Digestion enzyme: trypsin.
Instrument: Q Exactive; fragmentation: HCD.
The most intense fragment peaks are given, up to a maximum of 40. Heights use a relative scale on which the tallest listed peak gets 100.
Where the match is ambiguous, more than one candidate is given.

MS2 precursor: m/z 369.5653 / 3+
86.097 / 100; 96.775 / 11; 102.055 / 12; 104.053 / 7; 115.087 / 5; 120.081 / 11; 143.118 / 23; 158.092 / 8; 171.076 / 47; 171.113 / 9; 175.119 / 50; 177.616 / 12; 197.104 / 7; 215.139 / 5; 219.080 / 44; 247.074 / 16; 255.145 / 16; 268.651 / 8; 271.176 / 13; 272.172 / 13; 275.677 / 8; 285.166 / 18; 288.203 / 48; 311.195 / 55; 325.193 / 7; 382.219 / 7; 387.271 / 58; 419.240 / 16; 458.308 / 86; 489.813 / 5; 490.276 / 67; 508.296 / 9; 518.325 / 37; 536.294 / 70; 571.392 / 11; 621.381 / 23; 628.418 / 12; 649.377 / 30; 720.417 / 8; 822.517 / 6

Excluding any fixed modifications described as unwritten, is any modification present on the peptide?
None to report.

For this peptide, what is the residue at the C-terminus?
Residue: arginine (R).

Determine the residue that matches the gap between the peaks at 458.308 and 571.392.
For a gap of 113.084, the match is leucine or isoleucine (L/I), with residue mass 113.084.

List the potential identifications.
AGRPPGLAVLR 0.99

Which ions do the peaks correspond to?
86.097 = L/I immonium, 458.308 = y4, 536.294 = b6, 387.271 = y3, 175.119 = y1, 288.203 = y2, 518.325 = y10(2+), 649.377 = b7, 621.381 = a7, 143.118 = internal-GL-CO, 285.166 = b3, 271.176 = y2-NH3, 628.418 = y6, 571.392 = y5, 171.113 = internal-GL, 508.296 = a6, 158.092 = y1-NH3, 720.417 = b8, 268.651 = b6(2+), 325.193 = b7(2+), 382.219 = b4, 822.517 = y8, 489.813 = y9(2+)